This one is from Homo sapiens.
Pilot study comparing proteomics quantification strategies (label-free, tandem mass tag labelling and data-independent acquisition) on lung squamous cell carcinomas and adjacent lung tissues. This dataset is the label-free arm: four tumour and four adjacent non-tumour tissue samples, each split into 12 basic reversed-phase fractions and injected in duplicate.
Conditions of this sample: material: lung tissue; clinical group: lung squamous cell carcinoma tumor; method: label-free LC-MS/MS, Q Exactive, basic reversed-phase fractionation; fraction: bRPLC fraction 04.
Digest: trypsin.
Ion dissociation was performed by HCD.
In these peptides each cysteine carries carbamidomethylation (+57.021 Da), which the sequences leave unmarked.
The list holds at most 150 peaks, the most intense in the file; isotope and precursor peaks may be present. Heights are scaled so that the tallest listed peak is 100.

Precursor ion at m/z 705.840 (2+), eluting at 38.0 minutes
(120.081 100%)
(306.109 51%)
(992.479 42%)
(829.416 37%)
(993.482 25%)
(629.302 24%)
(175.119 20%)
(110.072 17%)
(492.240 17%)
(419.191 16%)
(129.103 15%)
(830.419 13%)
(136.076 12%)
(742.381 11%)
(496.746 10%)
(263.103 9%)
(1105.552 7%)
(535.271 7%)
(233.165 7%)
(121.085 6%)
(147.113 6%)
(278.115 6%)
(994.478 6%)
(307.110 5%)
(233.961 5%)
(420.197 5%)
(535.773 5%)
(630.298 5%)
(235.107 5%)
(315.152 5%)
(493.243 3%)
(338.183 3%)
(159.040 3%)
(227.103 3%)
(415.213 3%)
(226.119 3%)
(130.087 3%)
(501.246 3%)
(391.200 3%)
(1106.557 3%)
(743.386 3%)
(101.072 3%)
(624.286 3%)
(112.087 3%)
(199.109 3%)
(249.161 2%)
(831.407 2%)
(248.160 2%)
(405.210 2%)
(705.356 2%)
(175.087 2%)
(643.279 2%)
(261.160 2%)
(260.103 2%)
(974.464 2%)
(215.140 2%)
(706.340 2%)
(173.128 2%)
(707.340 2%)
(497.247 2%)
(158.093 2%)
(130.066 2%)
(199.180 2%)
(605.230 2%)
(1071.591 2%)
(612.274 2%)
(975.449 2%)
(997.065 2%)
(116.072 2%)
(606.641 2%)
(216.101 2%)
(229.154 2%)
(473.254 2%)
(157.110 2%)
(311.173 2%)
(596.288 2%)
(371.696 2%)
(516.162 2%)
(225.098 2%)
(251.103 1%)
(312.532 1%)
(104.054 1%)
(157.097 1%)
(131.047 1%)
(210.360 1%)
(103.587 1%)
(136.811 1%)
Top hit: (+43.01)-DFIYSLHSTER
ID confidence: 90%
Elemental formula: C62H91N17O21
Bond coverage: 9 of 10
Protein match: Transmembrane protein 65 (TMEM65, Q6PI78)
Protein positions: 74-84
Protein's organism: Homo sapiens
Measured neutral mass: 1409.665 Da
Order taken from the database: T9-E10
Ions assigned: [(175.119, "y1 +R"), (405.210, "y3 +TE"), (492.240, "y4 +S"), (629.302, "y5 +H"), (315.152, "y5^2"), (742.381, "y6 +L"), (371.696, "y6^2"), (829.416, "y7 +S"), (415.213, "y7^2"), (992.479, "y8 +Y"), (496.746, "y8^2"), (1105.552, "y9 +I"), (159.040, "b1 +(+43.01)-D"), (306.109, "b2 +F"), (419.191, "b3 +I"), (157.110, "y1-18"), (158.093, "y1-17"), (612.274, "y5-17"), (974.464, "y8-18"), (975.449, "y8-17"), (131.047, "a1"), (278.115, "a2"), (391.200, "a3"), (225.098, "internal-HS"), (233.165, "internal-FI-28"), (251.103, "internal-YS"), (261.160, "internal-FI"), (338.183, "internal-SLH"), (501.246, "internal-YSLH"), (110.072, "imm. H"), (112.087, "imm. R-17"), (120.081, "imm. F"), (136.076, "imm. Y"), (121.085, "imm. F iso1"), (307.110, "b2 iso1"), (420.197, "b3 iso1"), (493.243, "y4 iso1"), (497.247, "y8^2 iso1"), (743.386, "y6 iso1"), (830.419, "y7 iso1"), (993.482, "y8 iso1"), (994.478, "y8 iso2"), (1106.557, "y9 iso1")]